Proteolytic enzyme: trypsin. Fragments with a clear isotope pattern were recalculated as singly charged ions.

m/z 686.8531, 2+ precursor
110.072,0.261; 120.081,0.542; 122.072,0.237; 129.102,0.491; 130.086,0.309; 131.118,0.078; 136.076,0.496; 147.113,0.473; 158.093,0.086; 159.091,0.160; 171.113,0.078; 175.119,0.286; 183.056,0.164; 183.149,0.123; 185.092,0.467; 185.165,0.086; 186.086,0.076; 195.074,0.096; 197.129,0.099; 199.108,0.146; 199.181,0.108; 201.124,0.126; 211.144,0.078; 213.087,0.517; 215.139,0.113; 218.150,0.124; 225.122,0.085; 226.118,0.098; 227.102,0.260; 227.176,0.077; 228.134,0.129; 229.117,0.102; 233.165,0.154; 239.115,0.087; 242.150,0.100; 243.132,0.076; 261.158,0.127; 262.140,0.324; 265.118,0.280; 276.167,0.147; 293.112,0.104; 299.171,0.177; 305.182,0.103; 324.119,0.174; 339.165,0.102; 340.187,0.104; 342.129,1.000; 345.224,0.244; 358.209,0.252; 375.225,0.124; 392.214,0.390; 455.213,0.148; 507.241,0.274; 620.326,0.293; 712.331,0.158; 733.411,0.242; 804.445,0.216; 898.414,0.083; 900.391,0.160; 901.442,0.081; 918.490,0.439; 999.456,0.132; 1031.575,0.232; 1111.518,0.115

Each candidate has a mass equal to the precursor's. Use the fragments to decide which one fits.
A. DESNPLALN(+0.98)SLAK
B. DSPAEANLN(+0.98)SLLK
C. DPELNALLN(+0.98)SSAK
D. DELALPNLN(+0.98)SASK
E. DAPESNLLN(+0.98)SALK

The answer is C. The number of matched b and y ions is 2 for A, 1 for B, 13 for C, 5 for D and 1 for E.

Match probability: 99%
Annotation: 129.10 y1-H2O; 130.09 y1-NH3; 147.11 y1; 158.09 int NA-CO; 185.09 a2; 186.09 int NA; 195.07 b2-H2O; 199.11 int PE-CO; 199.18 int LL-CO; 201.12 y2-NH3; 213.09 b2; 215.14 int EL-CO; 218.15 y2; 225.12 int EL-H2O; 227.10 int PE; 227.18 int LL; 228.13 int LN; 229.12 int LN(+0.98); 243.13 int EL; 299.17 int LNA; 305.18 y3; 324.12 b3-H2O; 340.19 int PEL; 342.13 b3; 392.21 y4; 455.21 b4; 507.24 y5; 620.33 y6; 733.41 y7; 804.45 y8; 918.49 y9; 1031.58 y10